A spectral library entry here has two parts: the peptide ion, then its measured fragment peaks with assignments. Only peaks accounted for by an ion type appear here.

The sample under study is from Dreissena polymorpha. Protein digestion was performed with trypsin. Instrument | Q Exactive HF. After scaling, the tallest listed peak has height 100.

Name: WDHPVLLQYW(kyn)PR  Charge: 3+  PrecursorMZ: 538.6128
136.076 53 immonium Y
158.092 7 y1-NH3
159.092 34 immonium W
169.134 24 internal PV-CO
175.118 47 y1
197.129 24 internal PV
235.119 8 internal HP
242.150 24 internal LQ
255.145 38 y2-NH3
272.172 78 y2
310.213 15 internal PVL
421.163 10 b3-H2O
439.173 51 b3
445.219 45 y3-NH3
462.247 28 y3
625.308 100 y4
635.294 47 b5
720.387 11 a6
736.343 42 y5-NH3
748.379 63 b6
753.367 59 y5
861.453 24 b7
866.448 13 y6
Confidence: 90%

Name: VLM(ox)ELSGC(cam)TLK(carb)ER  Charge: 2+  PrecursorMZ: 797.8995
133.043 11 immonium C(cam)
175.119 65 y1
185.165 44 a2
201.123 10 internal LS
213.159 33 b2
249.091 14 internal M(ox)E-CO
259.074 16 internal M(ox)E-H2O
261.124 15 internal LM(ox)
277.085 68 internal M(ox)E
304.161 14 y2
360.194 30 b3
390.168 71 internal LM(ox)E
458.236 10 y3-NH3
475.263 15 y3
489.235 35 b4
689.400 12 y5
889.417 16 y7-NH3
906.442 52 y7
976.447 47 y8-NH3
993.481 100 y8
1089.536 14 y9-NH3
1106.566 46 y9
1218.577 14 y10-NH3
1235.601 30 y10
Confidence: 90%

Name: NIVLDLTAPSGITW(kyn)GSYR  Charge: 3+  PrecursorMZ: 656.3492
136.076 13 immonium Y
157.098 13 internal PS-CO
159.092 5 immonium W
175.119 16 y1
185.092 4 internal PS
185.165 5 internal IV-CO
197.129 5 internal LT-H2O
200.139 100 a2
201.124 14 internal LD-CO
213.159 6 internal IV
215.139 4 internal LT
224.104 6 internal PSG-H2O
228.134 51 b2
229.118 6 internal LD
242.114 10 internal PSG
251.102 4 internal SY
312.156 13 internal DLT-H2O
327.202 38 b3
328.189 14 internal VLD
330.168 4 internal DLT
338.183 18 y2
355.200 5 internal PSGI
401.203 3 internal DLTA
482.234 25 y4
555.317 3 b5
564.278 12 y10++
672.305 24 y5
773.357 51 y6
943.465 24 y8
1012.486 4 y9-H2O
1030.491 27 y9
1109.549 6 y10-H2O
1110.524 5 y10-NH3
1127.550 63 y10
1198.589 11 y11
Confidence: 90%

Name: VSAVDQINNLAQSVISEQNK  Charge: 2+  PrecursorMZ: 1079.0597
159.112 5 a2
169.096 23 b2-H2O
171.112 9 internal AV
183.113 5 internal IS-H2O
187.107 9 b2
201.123 10 internal IS
228.134 8 internal IN
229.094 7 internal NN
240.134 53 b3-H2O
242.149 6 internal QI
244.092 28 internal DQ
258.145 30 b3
261.155 27 y2
286.139 8 internal AVD
329.219 21 a4
343.160 18 internal VDQ
357.215 8 b4
371.203 18 y3-H2O
372.185 28 y3-NH3
373.171 7 internal SAVD
389.214 21 y3
454.226 6 b5-H2O
472.239 9 b5
501.225 21 y4-NH3
518.253 12 y4
582.295 15 b6-H2O
583.270 6 b6-NH3
600.295 10 b6
605.291 100 y5
713.382 8 b7
718.376 69 y6
817.432 22 y7
904.473 66 y8
1015.507 27 y9-NH3
1032.532 31 y9
1054.537 9 b10
1103.570 95 y10
1216.651 29 y11
1253.654 22 b12
1330.700 31 y12
1427.713 25 y13-NH3
1444.739 66 y13
1557.817 28 y14
Confidence: 95%